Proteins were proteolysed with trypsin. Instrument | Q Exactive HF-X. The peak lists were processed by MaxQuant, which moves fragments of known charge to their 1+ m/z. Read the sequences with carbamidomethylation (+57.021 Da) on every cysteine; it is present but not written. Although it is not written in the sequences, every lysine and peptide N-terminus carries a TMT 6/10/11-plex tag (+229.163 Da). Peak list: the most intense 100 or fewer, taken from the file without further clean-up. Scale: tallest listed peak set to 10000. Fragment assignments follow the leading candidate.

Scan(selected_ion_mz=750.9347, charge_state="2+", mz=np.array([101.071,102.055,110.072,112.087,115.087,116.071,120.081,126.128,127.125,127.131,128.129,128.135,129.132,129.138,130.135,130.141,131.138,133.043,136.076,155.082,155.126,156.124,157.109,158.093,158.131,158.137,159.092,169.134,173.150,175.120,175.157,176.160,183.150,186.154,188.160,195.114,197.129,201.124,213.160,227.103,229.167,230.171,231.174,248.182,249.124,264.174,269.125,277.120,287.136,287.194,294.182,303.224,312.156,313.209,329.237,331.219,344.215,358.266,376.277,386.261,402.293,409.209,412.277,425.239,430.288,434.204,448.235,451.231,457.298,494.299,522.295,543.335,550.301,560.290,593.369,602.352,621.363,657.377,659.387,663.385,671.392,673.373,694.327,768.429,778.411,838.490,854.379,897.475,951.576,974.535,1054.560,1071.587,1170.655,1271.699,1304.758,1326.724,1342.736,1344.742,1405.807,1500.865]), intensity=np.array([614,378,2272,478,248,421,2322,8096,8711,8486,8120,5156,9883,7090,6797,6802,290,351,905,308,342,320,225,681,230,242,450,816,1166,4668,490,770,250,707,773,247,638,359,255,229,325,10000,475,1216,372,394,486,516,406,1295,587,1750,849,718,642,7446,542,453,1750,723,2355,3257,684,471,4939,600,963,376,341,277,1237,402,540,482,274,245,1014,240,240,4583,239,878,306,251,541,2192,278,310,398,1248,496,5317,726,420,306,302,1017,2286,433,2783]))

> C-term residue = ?
R = arginine.

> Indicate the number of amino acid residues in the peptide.
The peptide is 11 residues long.

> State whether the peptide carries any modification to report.
No modification to report.

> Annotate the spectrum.
102.06: imm E; 112.09: imm R-NH3; 120.08: imm F; 126.13: reporter; 127.13: reporter; 127.13: reporter; 128.13: reporter; 128.14: reporter; 129.13: reporter; 129.14: reporter; 130.14: reporter; 130.14: reporter; 131.14: reporter; 157.11: y1-H2O; 158.09: y1-NH3; 169.13: int(VP-CO); 175.12: y1; 195.11: int(PP); 197.13: int(VP); 213.16: int(IV); 230.17: tag ion; 231.17: tag ion M+1; 249.12: int(FE-CO); 277.12: int(FE); 287.14: y2-NH3; 294.18: int(VPP); 303.22: a1; 312.16: int(PVD); 331.22: b1; 402.29: a2; 409.21: int(PPVD); 412.28: b2-H2O; 425.24: int(PVDI); 430.29: b2; 434.20: y3-NH3; 451.23: y3; 522.30: int(PPVDI); 550.30: y4; 621.36: int(PPVDIV); 663.39: y5; 778.41: y6; 838.49: b6; 951.58: b7; 974.54: y8; 1054.56: y9-NH3; 1071.59: y9; 1170.66: y10; 1500.87: precursor

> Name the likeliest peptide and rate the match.
#1 TVPPVDIVFER - 0.99

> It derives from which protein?
General transcription factor 3C polypeptide 1 (GTF3C1, Q12789), residues 356 to 366.

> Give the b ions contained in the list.
b1, b2, b6 and b7.

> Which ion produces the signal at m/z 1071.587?
Peak at m/z 1071.587, assigned y9: the last 9 residues (PPVDIVFER), charge 1+.